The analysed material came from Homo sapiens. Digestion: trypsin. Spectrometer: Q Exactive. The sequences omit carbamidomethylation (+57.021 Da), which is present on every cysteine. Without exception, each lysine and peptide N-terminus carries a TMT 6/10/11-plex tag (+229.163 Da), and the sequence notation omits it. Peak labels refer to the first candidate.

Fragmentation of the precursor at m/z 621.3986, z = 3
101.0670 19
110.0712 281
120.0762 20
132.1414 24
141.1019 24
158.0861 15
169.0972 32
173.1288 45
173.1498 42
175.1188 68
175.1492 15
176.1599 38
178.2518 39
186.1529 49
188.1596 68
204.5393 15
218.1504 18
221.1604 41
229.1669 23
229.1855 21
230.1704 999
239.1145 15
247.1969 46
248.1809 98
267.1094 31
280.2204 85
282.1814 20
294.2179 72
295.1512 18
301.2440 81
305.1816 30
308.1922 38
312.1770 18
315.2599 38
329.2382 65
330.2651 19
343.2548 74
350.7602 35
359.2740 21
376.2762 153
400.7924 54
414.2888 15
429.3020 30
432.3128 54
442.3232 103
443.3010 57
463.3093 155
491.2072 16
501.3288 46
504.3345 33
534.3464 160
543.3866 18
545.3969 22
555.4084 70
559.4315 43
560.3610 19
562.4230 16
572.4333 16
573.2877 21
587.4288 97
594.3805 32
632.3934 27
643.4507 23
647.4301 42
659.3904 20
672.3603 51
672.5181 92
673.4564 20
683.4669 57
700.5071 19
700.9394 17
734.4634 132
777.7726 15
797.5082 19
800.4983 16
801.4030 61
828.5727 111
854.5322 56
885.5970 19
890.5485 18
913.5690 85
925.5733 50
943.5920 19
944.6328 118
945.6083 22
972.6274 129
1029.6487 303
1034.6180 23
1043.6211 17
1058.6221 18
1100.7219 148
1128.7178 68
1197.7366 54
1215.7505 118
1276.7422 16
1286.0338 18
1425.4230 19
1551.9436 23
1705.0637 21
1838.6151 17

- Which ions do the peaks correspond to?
  230.1704  tag ion
294.2179  b1²⁺
350.7602  b2²⁺
376.2762  y1
443.3010  b4²⁺
463.3093  y2
534.3464  y3
559.4315  a1
587.4288  b1
647.4301  y4
672.5181  a2
734.4634  y5
828.5727  b3
885.5970  b4
890.5485  y7
944.6328  a5
972.6274  b5
1029.6487  b6
1100.7219  a7
1128.7178  b7
1197.7366  b8-H2O
1215.7505  b8

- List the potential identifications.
  KLQGSGVSLASK
Estimated probability: 90%

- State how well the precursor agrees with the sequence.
  The theoretical m/z is 621.3941, which gives an error of +7.2 ppm.

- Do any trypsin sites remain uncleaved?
  1; cleavage was missed after K1.

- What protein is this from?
  Neuroblast differentiation-associated protein AHNAK (AHNAK, Q09666), residues 5847 to 5858.